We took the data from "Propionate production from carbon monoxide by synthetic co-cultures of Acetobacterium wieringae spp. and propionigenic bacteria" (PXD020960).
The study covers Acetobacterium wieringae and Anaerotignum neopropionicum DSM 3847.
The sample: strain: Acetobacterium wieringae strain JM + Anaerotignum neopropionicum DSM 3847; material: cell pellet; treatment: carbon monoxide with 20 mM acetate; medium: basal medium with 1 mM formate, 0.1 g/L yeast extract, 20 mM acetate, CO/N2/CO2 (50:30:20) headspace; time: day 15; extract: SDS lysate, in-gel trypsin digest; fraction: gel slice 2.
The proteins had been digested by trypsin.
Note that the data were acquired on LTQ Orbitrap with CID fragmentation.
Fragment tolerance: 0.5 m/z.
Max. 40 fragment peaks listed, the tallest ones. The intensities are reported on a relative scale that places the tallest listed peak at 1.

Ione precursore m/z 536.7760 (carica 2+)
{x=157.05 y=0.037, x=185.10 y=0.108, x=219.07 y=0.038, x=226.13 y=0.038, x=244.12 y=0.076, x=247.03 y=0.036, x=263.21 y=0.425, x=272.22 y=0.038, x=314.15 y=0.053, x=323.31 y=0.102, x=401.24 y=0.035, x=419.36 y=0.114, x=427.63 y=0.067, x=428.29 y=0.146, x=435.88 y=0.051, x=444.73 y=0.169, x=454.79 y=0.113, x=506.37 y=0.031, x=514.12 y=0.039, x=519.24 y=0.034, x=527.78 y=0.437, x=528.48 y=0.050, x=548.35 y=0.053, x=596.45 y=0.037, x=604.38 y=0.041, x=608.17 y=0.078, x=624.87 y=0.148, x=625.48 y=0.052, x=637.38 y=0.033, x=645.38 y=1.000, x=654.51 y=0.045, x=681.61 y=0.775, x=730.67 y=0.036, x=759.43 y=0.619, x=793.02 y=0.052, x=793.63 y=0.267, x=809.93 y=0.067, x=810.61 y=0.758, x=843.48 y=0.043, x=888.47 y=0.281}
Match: ALENPERPF [near certain]
Calculated monoisotopic mass: 1071.5349 Da
Precursor mass error: +2.4 ppm
Intensity explained: 65%
Protein: Phosphoglycerate kinase (pgk, A0ABY6HHH0)
Protein positions: 184-192
Protein's organism: Acetobacterium wieringae
Annotation: 185.10 (b2); 263.21 (y2); 314.15 (b3); 323.31 (y5^2); 401.24 (y3-H2O); 419.36 (y3); 428.29 (b4); 444.73 (y7^2); 527.78 (p-H2O^2); 548.35 (y4); 637.38 (b6-NH3); 645.38 (y5); 759.43 (y6); 810.61 (b7); 888.47 (y7)